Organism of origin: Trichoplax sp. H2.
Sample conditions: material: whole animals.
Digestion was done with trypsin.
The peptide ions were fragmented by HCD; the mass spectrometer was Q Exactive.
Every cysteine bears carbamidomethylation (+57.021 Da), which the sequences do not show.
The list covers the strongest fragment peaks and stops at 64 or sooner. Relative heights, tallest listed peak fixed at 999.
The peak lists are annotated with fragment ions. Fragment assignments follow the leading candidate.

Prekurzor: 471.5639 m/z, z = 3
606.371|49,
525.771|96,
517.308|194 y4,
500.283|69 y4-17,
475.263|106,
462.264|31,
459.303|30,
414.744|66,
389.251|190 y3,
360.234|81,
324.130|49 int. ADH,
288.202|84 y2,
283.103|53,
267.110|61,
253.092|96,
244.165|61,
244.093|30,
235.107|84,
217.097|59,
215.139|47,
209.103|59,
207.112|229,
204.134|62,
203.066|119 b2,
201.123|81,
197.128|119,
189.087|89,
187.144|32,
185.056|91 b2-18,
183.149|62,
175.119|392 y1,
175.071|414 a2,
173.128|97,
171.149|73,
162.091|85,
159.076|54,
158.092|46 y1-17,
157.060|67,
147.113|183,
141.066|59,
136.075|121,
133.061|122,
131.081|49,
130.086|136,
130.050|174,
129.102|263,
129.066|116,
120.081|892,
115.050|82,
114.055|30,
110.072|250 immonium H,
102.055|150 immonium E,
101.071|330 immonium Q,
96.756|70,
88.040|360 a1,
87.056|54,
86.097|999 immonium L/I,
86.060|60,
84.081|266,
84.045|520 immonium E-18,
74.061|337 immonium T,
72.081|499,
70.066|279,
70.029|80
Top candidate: DSADHELQQTIR
How sure: highly likely
Other candidates: none found
Modified residues: none
Share of listed intensity explained: 45%
Measured neutral mass: 1411.670 Da
Stretches of unproven order: D1-S2, A3-Q8